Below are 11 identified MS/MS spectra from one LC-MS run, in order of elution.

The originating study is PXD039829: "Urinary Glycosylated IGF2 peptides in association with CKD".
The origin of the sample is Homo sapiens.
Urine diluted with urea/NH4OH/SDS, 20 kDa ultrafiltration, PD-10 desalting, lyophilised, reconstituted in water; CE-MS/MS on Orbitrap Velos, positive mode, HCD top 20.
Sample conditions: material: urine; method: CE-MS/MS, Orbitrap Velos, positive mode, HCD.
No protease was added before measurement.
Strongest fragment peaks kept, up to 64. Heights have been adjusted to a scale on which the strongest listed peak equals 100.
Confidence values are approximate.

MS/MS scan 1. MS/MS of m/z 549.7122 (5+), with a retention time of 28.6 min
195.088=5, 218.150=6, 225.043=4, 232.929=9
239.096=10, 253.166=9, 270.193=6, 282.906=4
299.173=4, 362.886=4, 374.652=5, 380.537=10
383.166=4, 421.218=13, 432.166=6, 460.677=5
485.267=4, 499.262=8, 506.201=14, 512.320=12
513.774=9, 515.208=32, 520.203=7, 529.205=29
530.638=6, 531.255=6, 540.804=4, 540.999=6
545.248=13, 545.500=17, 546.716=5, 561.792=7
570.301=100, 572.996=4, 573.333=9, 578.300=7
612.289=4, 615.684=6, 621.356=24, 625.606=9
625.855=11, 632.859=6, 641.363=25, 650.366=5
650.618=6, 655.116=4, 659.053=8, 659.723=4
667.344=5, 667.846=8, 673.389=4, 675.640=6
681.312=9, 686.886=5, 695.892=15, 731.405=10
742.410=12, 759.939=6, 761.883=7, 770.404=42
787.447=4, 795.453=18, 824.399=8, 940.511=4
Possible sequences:
  LRIEEELGSKAKFAGRNFRNPLAK | fairly confident
Peak annotations: 218.150 -> y2, 695.892 -> y12 2+, 759.939 -> y13 2+, 795.453 -> y14 2+, 530.638 -> y14 3+, 573.333 -> y15 3+, 621.356 -> y17 3+, 659.053 -> y18 3+, 270.193 -> b2, 512.320 -> b4, 641.363 -> b5, 770.404 -> b6, 940.511 -> b8, 253.166 -> b2-NH3, 742.410 -> a6, 686.886 -> precursor 4+

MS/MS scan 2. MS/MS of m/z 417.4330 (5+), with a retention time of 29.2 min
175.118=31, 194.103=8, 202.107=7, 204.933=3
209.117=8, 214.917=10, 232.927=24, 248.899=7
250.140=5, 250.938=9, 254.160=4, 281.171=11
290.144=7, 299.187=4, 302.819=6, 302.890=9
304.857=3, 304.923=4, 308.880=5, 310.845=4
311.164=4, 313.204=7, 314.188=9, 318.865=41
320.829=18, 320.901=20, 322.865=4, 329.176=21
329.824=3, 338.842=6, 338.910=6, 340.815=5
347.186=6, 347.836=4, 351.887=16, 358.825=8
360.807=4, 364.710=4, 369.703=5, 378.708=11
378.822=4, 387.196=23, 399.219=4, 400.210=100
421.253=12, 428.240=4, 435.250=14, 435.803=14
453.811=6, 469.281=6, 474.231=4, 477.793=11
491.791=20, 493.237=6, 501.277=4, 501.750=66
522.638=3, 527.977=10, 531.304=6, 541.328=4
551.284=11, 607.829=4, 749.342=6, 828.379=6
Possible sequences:
  RRGEKELLVPRSSTSPDR | confident
Peak annotations: 175.118 -> y1, 290.144 -> y2, 387.196 -> y3, 194.103 -> y3 2+, 474.231 -> y4, 749.342 -> y7, 501.750 -> y9 2+, 551.284 -> y10 2+, 607.829 -> y11 2+, 250.140 -> b4 2+, 314.188 -> b5 2+, 378.708 -> b6 2+, 435.250 -> b7 2+, 491.791 -> b8 2+, 541.328 -> b9 2+, 493.237 -> y9-NH3 2+, 369.703 -> b6-H2O 2+

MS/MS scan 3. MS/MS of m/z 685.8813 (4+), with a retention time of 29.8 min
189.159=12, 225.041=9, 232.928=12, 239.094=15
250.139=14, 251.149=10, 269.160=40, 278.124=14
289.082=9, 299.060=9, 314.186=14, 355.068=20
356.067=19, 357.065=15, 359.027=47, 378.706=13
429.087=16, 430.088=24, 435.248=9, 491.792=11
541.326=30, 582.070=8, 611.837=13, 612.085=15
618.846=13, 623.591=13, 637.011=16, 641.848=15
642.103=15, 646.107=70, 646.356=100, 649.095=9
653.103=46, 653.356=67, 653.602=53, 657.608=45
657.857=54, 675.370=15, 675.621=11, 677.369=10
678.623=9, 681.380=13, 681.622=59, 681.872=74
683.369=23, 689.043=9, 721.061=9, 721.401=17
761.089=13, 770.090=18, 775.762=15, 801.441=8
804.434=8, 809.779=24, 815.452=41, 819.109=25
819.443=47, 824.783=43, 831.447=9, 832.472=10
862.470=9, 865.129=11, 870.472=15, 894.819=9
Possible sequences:
  RRGEKELLVPRSSTSPDRIFFHL | confident
Peak annotations: 269.160 -> y2, 832.472 -> y6, 250.139 -> b4 2+, 314.186 -> b5 2+, 378.706 -> b6 2+, 435.248 -> b7 2+, 491.792 -> b8 2+, 541.326 -> b9 2+, 637.011 -> b17 3+, 689.043 -> b18 3+, 775.762 -> b20 3+, 824.783 -> b21 3+, 870.472 -> b22 3+, 251.149 -> y2-H2O, 815.452 -> y6-NH3, 681.380 -> precursor-H2O 4+, 681.622 -> precursor-NH3 4+, 681.872 -> precursor-NH3 4+ iso1

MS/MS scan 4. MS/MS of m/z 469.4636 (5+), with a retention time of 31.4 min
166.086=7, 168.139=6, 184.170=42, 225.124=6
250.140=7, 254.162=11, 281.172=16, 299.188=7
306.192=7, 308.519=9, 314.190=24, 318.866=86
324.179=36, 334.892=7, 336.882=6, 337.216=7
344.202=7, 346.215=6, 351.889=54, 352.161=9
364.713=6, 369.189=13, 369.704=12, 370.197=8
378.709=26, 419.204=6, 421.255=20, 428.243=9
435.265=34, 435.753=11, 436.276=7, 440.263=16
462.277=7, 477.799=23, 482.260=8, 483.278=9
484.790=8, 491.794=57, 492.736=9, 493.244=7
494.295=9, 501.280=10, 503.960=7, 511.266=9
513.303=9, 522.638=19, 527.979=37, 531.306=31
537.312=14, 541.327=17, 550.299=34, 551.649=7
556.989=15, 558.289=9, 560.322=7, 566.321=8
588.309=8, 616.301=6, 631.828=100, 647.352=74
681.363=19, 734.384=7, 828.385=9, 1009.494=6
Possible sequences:
  RRGEKELLVPRSSTSPDRIF | confident
Peak annotations: 166.086 -> y1, 550.299 -> y4, 647.352 -> y5, 324.179 -> y5 2+, 734.384 -> y6, 1009.494 -> y9, 631.828 -> y11 2+, 681.363 -> y12 2+, 250.140 -> b4 2+, 314.190 -> b5 2+, 378.709 -> b6 2+, 491.794 -> b8 2+, 541.327 -> b9 2+, 537.312 -> b14 3+, 566.321 -> b15 3+, 369.704 -> b6-H2O 2+, 370.197 -> b6-NH3 2+, 483.278 -> b8-NH3 2+, 254.162 -> internal PR, 369.189 -> internal PDR, 440.263 -> internal VPRS, 616.301 -> internal PRSSTS

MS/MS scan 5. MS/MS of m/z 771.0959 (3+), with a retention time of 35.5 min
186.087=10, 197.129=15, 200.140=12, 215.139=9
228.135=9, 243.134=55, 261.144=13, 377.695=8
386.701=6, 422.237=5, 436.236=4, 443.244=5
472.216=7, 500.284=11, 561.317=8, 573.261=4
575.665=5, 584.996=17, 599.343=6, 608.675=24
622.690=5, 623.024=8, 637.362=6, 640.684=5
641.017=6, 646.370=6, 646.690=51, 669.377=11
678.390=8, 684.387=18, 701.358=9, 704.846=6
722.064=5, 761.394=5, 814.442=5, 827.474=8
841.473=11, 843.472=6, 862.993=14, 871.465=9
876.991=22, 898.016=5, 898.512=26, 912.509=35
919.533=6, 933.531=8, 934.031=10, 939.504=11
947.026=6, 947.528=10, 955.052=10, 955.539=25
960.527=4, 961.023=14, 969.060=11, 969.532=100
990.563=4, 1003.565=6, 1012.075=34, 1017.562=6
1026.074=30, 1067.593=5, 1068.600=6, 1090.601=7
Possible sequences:
  REGETKAVKTVRTPGAAANLEL | confident
Peak annotations: 261.144 -> y2, 472.216 -> b4, 573.261 -> b5, 701.358 -> b6, 386.701 -> b7 2+, 871.465 -> b8, 436.236 -> b8 2+, 500.284 -> b9 2+, 678.390 -> b12 2+, 841.473 -> b16 2+, 876.991 -> b17 2+, 912.509 -> b18 2+, 969.532 -> b19 2+, 1026.074 -> b20 2+, 1090.601 -> b21 2+, 243.134 -> y2-H2O, 377.695 -> b7-H2O 2+, 960.527 -> b19-H2O 2+, 961.023 -> b19-NH3 2+, 1017.562 -> b20-NH3 2+, 843.472 -> a8, 186.087 -> internal AN, 200.140 -> internal KA, 228.135 -> internal NL

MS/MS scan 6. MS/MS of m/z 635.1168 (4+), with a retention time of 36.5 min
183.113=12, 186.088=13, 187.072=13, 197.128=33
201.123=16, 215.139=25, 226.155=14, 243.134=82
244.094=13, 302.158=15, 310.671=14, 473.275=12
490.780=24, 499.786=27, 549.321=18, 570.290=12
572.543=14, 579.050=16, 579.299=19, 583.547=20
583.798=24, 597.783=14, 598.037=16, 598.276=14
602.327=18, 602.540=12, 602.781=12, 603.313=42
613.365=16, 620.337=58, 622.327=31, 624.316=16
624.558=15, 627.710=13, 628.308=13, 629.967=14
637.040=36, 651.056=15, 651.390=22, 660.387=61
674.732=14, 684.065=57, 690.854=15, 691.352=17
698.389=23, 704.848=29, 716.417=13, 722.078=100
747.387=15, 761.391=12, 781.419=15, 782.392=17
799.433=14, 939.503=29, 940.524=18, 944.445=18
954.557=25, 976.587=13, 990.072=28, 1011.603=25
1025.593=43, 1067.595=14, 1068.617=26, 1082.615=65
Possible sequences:
  LLREGETKAVKTVRTPGAAANLEL | fairly confident
Peak annotations: 698.389 -> b6, 799.433 -> b7, 499.786 -> b9 2+, 549.321 -> b10 2+, 613.365 -> b11 2+, 954.557 -> b18 2+, 990.072 -> b19 2+, 660.387 -> b19 3+, 1025.593 -> b20 2+, 684.065 -> b20 3+, 1082.615 -> b21 2+, 722.078 -> b21 3+, 243.134 -> y2-H2O, 781.419 -> b7-H2O, 490.780 -> b9-H2O 2+, 183.113 -> internal TV-H2O, 186.088 -> internal AN, 187.072 -> internal EG, 201.123 -> internal TV

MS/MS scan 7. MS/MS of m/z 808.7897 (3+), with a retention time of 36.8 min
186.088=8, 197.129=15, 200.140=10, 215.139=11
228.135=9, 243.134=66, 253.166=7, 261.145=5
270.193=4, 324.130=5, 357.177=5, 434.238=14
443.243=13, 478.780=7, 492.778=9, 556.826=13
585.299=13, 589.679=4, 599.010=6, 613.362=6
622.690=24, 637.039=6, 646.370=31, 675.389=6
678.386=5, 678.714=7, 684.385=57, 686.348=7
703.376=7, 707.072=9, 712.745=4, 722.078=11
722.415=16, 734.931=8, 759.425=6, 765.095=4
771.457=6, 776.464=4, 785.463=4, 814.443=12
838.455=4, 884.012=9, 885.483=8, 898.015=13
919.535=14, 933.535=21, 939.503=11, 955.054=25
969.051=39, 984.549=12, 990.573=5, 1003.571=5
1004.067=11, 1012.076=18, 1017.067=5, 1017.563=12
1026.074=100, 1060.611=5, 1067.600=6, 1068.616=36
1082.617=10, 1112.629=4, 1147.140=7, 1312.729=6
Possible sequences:
  LREGETKAVKTVRTPGAAANLEL | confident
Peak annotations: 261.145 -> y2, 1312.729 -> y13, 270.193 -> b2, 585.299 -> b5, 686.348 -> b6, 814.443 -> b7, 885.483 -> b8, 443.243 -> b8 2+, 984.549 -> b9, 492.778 -> b9 2+, 556.826 -> b10 2+, 734.931 -> b13 2+, 785.463 -> b14 2+, 898.015 -> b17 2+, 933.535 -> b18 2+, 969.051 -> b19 2+, 1026.074 -> b20 2+, 1082.617 -> b21 2+, 1147.140 -> b22 2+, 243.134 -> y2-H2O, 253.166 -> b2-NH3, 434.238 -> b8-H2O 2+, 1017.067 -> b20-H2O 2+, 1017.563 -> b20-NH3 2+, 186.088 -> internal AN, 200.140 -> internal KA, 228.135 -> internal NL, 357.177 -> internal NLE

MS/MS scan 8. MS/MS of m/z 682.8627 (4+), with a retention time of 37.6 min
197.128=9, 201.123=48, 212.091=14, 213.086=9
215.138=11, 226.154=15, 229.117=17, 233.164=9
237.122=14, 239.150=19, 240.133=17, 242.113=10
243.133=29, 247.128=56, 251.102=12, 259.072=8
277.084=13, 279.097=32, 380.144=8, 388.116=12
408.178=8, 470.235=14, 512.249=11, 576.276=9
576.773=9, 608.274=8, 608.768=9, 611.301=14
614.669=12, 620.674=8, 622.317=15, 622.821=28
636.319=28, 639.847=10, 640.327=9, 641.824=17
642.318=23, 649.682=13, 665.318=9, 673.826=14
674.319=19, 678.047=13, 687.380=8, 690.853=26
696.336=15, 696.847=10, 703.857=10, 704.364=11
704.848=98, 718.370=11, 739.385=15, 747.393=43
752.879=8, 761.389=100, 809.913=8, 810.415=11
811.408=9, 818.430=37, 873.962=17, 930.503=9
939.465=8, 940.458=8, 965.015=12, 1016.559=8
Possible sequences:
  LENEDRRSASLHLPKLSITGTYDL | fairly confident
Peak annotations: 247.128 -> y2, 243.133 -> b2, 636.319 -> b11 2+, 704.848 -> b12 2+, 470.235 -> b12 3+, 761.389 -> b13 2+, 809.913 -> b14 2+, 873.962 -> b15 2+, 930.503 -> b16 2+, 620.674 -> b16 3+, 649.682 -> b17 3+, 687.380 -> b18 3+, 229.117 -> y2-H2O, 696.336 -> b12-NH3 2+, 752.879 -> b13-NH3 2+, 965.015 -> b17-H2O 2+, 215.138 -> a2, 380.144 -> internal TYD, 810.415 -> b14 2+ iso1

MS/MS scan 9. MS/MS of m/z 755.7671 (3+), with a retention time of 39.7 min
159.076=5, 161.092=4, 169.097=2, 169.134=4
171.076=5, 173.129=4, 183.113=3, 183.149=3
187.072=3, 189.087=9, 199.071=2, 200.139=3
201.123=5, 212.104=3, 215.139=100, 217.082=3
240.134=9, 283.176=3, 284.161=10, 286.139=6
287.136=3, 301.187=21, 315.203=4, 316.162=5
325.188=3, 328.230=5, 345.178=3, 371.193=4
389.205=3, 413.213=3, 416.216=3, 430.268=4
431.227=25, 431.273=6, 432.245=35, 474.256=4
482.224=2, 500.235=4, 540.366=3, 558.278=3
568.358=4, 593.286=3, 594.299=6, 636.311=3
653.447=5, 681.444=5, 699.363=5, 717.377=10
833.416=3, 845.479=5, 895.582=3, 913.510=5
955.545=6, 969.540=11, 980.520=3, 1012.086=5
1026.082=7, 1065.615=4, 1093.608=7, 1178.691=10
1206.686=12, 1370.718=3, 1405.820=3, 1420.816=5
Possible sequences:
  STLSEKAKPALEDLRQGLLPV | fairly confident
Peak annotations: 215.139 -> y2, 895.582 -> y8, 1420.816 -> y13, 189.087 -> b2, 389.205 -> b4, 717.377 -> b7, 845.479 -> b8, 1370.718 -> b13, 969.540 -> b18 2+, 1026.082 -> b19 2+, 171.076 -> b2-H2O, 284.161 -> b3-H2O, 371.193 -> b4-H2O, 500.235 -> b5-H2O, 699.363 -> b7-H2O, 1065.615 -> b20-H2O 2+, 161.092 -> a2, 169.097 -> internal PA, 173.129 -> internal LS-CO, 183.113 -> internal LS-H2O, 199.071 -> internal SE-H2O, 200.139 -> internal KA, 201.123 -> internal LS, 217.082 -> internal SE, 345.178 -> internal SEK, 416.216 -> internal SEKA

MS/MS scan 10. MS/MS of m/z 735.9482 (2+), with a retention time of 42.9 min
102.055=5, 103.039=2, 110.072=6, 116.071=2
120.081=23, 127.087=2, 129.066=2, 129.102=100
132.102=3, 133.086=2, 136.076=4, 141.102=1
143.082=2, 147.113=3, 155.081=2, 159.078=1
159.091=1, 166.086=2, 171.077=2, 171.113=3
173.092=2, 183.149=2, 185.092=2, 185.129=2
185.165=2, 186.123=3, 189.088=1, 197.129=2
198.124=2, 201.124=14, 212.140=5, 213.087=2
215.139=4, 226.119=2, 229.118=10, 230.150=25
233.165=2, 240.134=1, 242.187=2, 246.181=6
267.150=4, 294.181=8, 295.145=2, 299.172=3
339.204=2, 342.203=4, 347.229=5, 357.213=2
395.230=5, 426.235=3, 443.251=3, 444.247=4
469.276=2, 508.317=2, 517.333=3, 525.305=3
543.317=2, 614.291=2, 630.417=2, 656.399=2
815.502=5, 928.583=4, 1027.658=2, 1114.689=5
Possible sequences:
  DLKSVLGQLGITKV | confident
Peak annotations: 246.181 -> y2, 347.229 -> y3, 517.333 -> y5, 630.417 -> y6, 815.502 -> y8, 928.583 -> y9, 1027.658 -> y10, 1114.689 -> y11, 229.118 -> b2, 357.213 -> b3, 444.247 -> b4, 543.317 -> b5, 656.399 -> b6, 339.204 -> b3-H2O, 426.235 -> b4-H2O, 525.305 -> b5-H2O, 469.276 -> b9-NH3 2+, 201.124 -> a2, 299.172 -> internal LGQ

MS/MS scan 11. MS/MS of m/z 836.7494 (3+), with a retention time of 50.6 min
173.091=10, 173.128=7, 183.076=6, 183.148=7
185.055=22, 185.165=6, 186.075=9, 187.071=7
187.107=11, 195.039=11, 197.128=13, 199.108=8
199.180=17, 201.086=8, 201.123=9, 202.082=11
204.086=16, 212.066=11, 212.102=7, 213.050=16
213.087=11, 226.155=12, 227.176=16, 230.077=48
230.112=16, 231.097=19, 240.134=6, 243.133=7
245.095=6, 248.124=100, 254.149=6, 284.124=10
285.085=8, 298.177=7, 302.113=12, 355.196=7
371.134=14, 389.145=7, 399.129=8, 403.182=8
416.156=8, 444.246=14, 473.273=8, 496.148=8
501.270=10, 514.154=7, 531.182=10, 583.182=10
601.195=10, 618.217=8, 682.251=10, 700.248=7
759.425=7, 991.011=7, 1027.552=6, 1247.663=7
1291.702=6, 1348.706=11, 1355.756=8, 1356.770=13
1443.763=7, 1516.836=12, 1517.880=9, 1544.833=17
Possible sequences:
  DNWDSVTSTFSKLREQLGPVTQ | fairly confident
Peak annotations: 248.124 -> y2, 444.246 -> y4, 501.270 -> y5, 1027.552 -> y9, 1355.756 -> y12, 230.077 -> b2, 416.156 -> b3, 531.182 -> b4, 618.217 -> b5, 230.112 -> y2-H2O, 231.097 -> y2-NH3, 212.066 -> b2-H2O, 213.050 -> b2-NH3, 399.129 -> b3-NH3, 514.154 -> b4-NH3, 601.195 -> b5-NH3, 202.082 -> a2, 173.128 -> internal VT-CO, 187.107 -> internal SV, 197.128 -> internal PV, 201.123 -> internal VT, 254.149 -> internal GPV, 298.177 -> internal PVT, 302.113 -> internal WD, 355.196 -> internal GPVT, 371.134 -> internal WDS-H2O, 389.145 -> internal WDS, 403.182 -> internal DSVT